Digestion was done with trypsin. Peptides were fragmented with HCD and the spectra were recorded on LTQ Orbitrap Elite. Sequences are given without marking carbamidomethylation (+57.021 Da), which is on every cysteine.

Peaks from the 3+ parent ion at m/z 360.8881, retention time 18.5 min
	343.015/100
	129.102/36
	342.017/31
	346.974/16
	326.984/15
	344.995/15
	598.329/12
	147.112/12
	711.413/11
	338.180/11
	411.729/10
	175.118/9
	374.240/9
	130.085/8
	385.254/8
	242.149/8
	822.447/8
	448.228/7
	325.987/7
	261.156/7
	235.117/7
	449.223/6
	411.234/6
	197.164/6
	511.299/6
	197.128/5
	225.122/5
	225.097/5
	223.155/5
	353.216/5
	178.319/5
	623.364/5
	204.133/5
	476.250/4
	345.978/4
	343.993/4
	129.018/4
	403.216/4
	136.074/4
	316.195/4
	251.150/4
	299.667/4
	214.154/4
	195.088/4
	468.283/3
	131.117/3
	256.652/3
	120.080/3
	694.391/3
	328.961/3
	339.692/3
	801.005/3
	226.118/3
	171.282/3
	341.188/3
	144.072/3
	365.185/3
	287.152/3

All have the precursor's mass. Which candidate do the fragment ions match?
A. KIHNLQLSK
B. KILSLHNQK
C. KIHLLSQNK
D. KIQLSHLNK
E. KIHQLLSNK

Option D: KIQLSHLNK. Matched b and y ions stand at 1 for A, 1 for B, 3 for C, 7 for D and 2 for E.

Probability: 99%
Matched peaks:
y1: 147.11
y2: 261.16
y3: 374.24
y4: 511.30
y5: 598.33
y5(2+): 299.67
y6: 711.41
y1-18: 129.10
y1-17: 130.09
y6-17: 694.39
y7-17: 822.45
y7-18(2+): 411.23
y7-17(2+): 411.73
b3-17: 353.22
int(LSH): 338.18